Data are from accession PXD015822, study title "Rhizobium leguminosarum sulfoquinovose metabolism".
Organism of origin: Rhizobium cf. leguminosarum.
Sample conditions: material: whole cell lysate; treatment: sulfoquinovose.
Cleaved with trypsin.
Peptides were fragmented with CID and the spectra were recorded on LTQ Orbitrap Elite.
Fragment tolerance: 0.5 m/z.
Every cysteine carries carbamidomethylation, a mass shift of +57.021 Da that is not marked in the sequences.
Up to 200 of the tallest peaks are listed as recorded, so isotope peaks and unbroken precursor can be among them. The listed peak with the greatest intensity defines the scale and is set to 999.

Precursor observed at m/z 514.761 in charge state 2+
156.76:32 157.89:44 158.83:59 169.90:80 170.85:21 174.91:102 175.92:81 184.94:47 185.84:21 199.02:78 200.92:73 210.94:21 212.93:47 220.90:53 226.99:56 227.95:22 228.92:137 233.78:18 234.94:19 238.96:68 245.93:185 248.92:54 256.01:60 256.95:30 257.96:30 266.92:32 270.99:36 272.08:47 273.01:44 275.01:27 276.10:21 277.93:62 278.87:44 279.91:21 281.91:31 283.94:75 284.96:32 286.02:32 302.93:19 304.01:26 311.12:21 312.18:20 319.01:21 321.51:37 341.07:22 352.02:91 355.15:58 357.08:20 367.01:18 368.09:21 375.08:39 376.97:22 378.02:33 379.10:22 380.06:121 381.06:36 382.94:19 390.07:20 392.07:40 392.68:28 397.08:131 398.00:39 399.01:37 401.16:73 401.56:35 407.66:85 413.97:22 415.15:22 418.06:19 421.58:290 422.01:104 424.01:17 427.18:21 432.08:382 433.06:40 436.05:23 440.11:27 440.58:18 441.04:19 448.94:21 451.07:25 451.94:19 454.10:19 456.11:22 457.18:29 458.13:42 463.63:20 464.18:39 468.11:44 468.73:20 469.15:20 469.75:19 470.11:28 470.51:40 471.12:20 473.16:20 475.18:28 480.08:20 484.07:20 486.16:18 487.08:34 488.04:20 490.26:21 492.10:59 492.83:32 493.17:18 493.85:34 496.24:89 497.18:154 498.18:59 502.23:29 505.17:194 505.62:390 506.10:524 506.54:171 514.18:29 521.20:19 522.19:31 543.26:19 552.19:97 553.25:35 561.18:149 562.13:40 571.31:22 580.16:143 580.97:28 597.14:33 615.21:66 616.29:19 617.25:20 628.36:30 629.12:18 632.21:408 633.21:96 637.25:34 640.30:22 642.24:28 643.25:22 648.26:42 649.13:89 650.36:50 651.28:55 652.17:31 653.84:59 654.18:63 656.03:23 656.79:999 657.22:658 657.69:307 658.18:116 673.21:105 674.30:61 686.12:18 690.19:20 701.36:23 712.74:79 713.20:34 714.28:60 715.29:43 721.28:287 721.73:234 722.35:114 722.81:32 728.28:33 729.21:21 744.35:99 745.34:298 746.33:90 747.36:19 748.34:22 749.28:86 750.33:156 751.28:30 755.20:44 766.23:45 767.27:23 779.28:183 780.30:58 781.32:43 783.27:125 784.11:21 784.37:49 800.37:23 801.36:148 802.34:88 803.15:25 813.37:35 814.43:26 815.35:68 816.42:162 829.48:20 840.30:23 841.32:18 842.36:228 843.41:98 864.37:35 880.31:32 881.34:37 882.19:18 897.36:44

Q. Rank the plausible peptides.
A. WPLAEGEAR (99%)

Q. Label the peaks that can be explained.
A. y1 at 174.91; y2 at 245.93; y3 at 375.08; b3 at 397.08; b3 isotope at 398.00; y4 at 432.08; y4 isotope at 433.06; precursor-H2O^2+ at 506.10; y5 at 561.18; y5 isotope at 562.13; y6 at 632.21; y6 isotope at 633.21; y7 at 745.34; y7 isotope at 746.33; b7 at 783.27; b7 isotope at 784.11; y8 at 842.36; y8 isotope at 843.41

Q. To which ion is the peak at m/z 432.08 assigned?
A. m/z 432.08 corresponds to y4, i.e. the last 4 residues (GEAR), charge 1+.

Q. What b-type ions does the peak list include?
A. b3 and b7.

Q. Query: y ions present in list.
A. y1, y2, y3, y4, y5, y6, y7 and y8.